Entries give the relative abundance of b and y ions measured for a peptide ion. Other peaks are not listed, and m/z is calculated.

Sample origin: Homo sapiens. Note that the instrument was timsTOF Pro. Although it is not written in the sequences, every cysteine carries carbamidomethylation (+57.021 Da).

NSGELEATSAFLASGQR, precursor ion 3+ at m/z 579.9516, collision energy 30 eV
360.20/7.6 = y(3); 388.15/8.6 = b(4); 389.71/7.6 = y(7)++; 447.23/37.5 = y(4); 501.23/10.4 = b(5);
518.27/100.0 = y(5); 519.27/26.8 = y(10)++; 619.31/10.9 = y(12)++; 630.27/12.1 = b(6); 631.35/32.1 = y(6);
701.31/14.4 = b(7); 778.42/34.7 = y(7); 802.36/5.3 = b(8); 849.46/8.4 = y(8); 889.39/4.0 = b(9);
936.49/4.9 = y(9); 960.43/4.7 = b(10); 1037.54/7.5 = y(10); 1107.50/6.4 = b(11); 1108.57/6.9 = y(11)

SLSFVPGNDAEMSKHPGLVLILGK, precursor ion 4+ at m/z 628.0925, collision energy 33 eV
288.16/54.8 = b(3); 317.22/70.4 = y(3); 430.30/100.0 = y(4); 435.22/36.3 = b(4); 455.31/79.2 = y(9)++;
523.84/70.4 = y(10)++; 534.29/30.4 = b(5); 543.39/94.8 = y(5); 642.45/46.7 = y(6); 755.54/28.9 = y(7);
761.44/31.9 = y(14)++; 812.56/30.4 = y(8); 854.48/42.2 = y(16)++; 909.61/58.5 = y(9); 940.01/54.8 = y(18)++;
988.54/59.3 = y(19)++; 1174.77/14.8 = y(11)

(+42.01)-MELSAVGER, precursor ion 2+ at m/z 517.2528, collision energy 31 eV
303.10/19.1 = b(2); 304.16/13.2 = y(2); 361.18/21.1 = y(3); 416.18/5.6 = b(3); 460.25/21.8 = y(4);
503.22/8.8 = b(4); 531.29/35.2 = y(5); 618.32/100.0 = y(6); 731.40/30.7 = y(7); 860.45/13.9 = y(8)

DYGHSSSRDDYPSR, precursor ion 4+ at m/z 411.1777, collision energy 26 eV
279.10/18.2 = b(2); 359.20/59.5 = y(3); 503.20/83.3 = b(9)++; 522.27/70.7 = y(4); 541.75/100.0 = y(9)++;
585.26/92.9 = y(10)++; 637.29/65.9 = y(5); 682.30/96.8 = y(12)++; 734.29/61.9 = b(13)++; 752.32/22.2 = y(6);
890.38/56.3 = b(8)

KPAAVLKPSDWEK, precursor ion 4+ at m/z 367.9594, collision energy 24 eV
297.19/86.8 = b(3); 368.23/100.0 = b(4); 445.22/72.5 = y(7)++; 462.23/57.1 = y(3); 467.30/9.9 = b(5);
577.26/65.9 = y(4); 580.38/57.1 = b(6); 664.29/98.9 = y(5); 761.35/96.7 = y(6); 889.44/80.2 = y(7)

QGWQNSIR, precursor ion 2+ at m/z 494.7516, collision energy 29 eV
288.20/16.3 = y(2); 372.17/27.5 = b(3); 375.24/18.2 = y(3); 489.28/100.0 = y(4); 500.23/25.6 = b(4);
617.34/42.8 = y(5); 803.42/25.2 = y(6); 860.44/26.2 = y(7)

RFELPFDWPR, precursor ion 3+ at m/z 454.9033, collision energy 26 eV
272.17/19.7 = y(2); 304.18/24.4 = b(2); 409.20/61.0 = y(6)++; 433.22/59.0 = b(3); 458.25/44.4 = y(3);
546.30/100.0 = b(4); 573.28/46.4 = y(4); 720.35/21.7 = y(5); 790.42/29.2 = b(6); 817.40/19.3 = y(6);
905.45/14.6 = b(7)

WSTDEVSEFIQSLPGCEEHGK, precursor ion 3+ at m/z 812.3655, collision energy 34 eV
204.13/55.8 = y(2); 274.12/70.1 = b(2); 341.19/47.1 = y(3); 457.20/54.6 = y(8)++; 470.24/27.0 = y(4);
490.19/51.2 = b(4); 513.74/46.0 = y(9)++; 557.25/38.5 = y(10)++; 599.28/49.4 = y(5); 619.24/30.5 = b(5);
621.28/79.3 = y(11)++; 677.82/55.2 = y(12)++; 718.30/40.2 = b(6); 751.36/97.7 = y(13)++; 759.31/22.4 = y(6);
805.34/31.6 = b(7); 816.33/28.1 = y(7); 859.40/100.0 = y(15)++; 908.93/54.0 = y(16)++; 913.38/100.0 = y(8);
934.38/28.1 = b(8); 973.45/33.9 = y(17)++; 1026.47/36.2 = y(9); 1030.97/51.7 = y(18)++; 1081.45/35.1 = b(9);
1081.49/51.7 = y(19)++; 1113.50/37.9 = y(10); 1116.48/55.2 = b(19)++; 1125.01/41.4 = y(20)++; 1241.56/34.5 = y(11);
1322.59/52.3 = b(11)

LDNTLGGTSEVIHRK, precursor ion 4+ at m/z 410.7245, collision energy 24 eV
434.75/63.7 = y(7)++; 440.27/97.4 = y(3); 485.28/79.6 = y(8)++; 542.30/100.0 = y(10)++; 553.36/82.3 = y(4);
652.43/79.6 = y(5); 781.47/52.2 = y(6); 868.50/41.6 = y(7)

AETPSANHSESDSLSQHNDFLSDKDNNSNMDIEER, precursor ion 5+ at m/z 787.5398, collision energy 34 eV
302.13/84.3 = b(3); 433.20/58.3 = y(3); 546.29/52.2 = y(4); 661.32/100.0 = y(5); 792.36/36.5 = y(6);
833.85/56.5 = y(14)++; 889.88/62.6 = b(17)++; 890.39/92.2 = y(15)++; 993.43/46.1 = y(8)

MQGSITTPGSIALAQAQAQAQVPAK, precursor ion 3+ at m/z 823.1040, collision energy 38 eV
260.11/58.0 = b(2); 315.20/80.2 = y(3); 404.16/40.5 = b(4); 414.27/17.6 = y(4); 517.24/67.9 = b(5);
542.33/71.0 = y(5); 570.31/95.4 = y(11)++; 613.37/38.2 = y(6); 618.29/42.7 = b(6); 662.37/100.0 = y(13)++;
719.34/59.5 = b(7); 741.43/49.6 = y(7); 812.46/39.7 = y(8); 940.52/38.9 = y(9); 960.45/27.5 = b(10);
1011.56/40.5 = y(10); 1073.53/37.4 = b(11); 1144.57/48.1 = b(12); 1257.65/7.6 = b(13); 1323.74/72.5 = y(13);
1328.69/19.1 = b(14)

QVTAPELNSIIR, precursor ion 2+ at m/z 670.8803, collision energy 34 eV
329.18/33.2 = b(3); 400.22/22.5 = b(4); 401.29/18.2 = y(3); 488.32/26.9 = y(4); 602.36/23.7 = y(5);
715.45/22.5 = y(6); 844.49/20.2 = y(7); 941.54/100.0 = y(8); 1012.58/9.2 = y(9); 1113.63/16.8 = y(10);
1212.69/12.1 = y(11)